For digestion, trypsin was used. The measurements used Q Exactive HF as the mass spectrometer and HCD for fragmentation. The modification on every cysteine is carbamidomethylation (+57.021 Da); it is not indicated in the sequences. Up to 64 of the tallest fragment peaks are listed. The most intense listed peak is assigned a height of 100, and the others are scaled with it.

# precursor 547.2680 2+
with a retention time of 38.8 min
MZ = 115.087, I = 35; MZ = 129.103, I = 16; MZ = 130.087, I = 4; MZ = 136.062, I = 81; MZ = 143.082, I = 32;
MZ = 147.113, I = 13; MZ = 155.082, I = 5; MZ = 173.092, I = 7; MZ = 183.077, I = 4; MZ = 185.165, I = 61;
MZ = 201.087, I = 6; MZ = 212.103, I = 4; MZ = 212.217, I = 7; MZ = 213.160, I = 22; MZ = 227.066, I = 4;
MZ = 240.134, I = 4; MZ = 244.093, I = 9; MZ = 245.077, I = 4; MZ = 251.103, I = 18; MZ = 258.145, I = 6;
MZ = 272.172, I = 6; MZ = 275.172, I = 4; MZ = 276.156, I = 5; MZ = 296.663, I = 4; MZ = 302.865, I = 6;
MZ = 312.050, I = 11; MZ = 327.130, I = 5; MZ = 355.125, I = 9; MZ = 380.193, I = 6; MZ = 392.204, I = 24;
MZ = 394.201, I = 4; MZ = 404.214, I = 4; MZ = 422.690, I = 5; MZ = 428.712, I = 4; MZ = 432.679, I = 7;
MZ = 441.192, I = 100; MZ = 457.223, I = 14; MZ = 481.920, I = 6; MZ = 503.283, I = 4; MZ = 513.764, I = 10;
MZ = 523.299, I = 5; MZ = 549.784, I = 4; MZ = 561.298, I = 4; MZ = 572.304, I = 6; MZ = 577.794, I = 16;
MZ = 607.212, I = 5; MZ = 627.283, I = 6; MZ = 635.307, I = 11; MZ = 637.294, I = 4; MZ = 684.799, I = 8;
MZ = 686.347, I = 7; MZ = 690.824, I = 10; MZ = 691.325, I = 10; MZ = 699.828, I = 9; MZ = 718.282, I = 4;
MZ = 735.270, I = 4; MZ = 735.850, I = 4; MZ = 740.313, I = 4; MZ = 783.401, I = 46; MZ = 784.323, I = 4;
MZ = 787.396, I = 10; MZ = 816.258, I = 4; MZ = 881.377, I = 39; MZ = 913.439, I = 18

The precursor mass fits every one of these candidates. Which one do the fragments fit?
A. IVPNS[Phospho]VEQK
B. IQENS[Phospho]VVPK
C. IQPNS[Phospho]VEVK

Answer: A

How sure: 0.99
Assignments: 147.11 -> y_1; 275.17 -> y_2; 404.21 -> y_3; 503.28 -> y_4; 784.32 -> y_6; 881.38 -> y_7; 441.19 -> y_7^2; 213.16 -> b_2; 129.10 -> y_1-18; 130.09 -> y_1-17; 258.15 -> y_2-17; 572.30 -> y_5-98; 327.13 -> y_5-17^2; 686.35 -> y_6-98; 783.40 -> y_7-98; 392.20 -> y_7-98^2; 432.68 -> y_7-17^2; 185.17 -> a_2; 212.10 -> int. PN; 607.21 -> int. PNS[Phospho]VE; 735.27 -> int. PNS[Phospho]VEQ